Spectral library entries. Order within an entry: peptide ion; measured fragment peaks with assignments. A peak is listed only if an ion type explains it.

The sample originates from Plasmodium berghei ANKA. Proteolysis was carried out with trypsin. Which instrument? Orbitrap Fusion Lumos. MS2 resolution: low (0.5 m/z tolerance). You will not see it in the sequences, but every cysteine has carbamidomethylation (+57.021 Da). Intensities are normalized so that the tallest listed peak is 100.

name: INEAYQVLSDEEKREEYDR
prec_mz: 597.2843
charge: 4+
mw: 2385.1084
175.1; 28 [y1]
200.1; 7 [a2]
211.1; 8 [b2-NH3]
228.2; 13 [b2]
357.1; 9 [b3]
411.2; 9 [b4-NH3]
428.1; 8 [b4]
453.1; 7 [y3]
498.3; 14 [y7 2+]
563.0; 10 [y8 2+]
591.3; 8 [b5]
627.2; 20 [y9 2+]
684.9; 20 [y10 2+]
702.2; 7 [b6-NH3]
711.1; 9 [y5]
719.4; 12 [b6]
728.5; 88 [y11 2+]
776.0; 13 [y12-H2O 2+]
785.0; 100 [y12 2+]
825.4; 8 [y13-H2O 2+]
834.5; 71 [y13 2+]
889.6; 17 [y14-H2O 2+]
898.6; 31 [y14 2+]
980.1; 27 [y15 2+]
1015.6; 23 [y16 2+]
How sure: high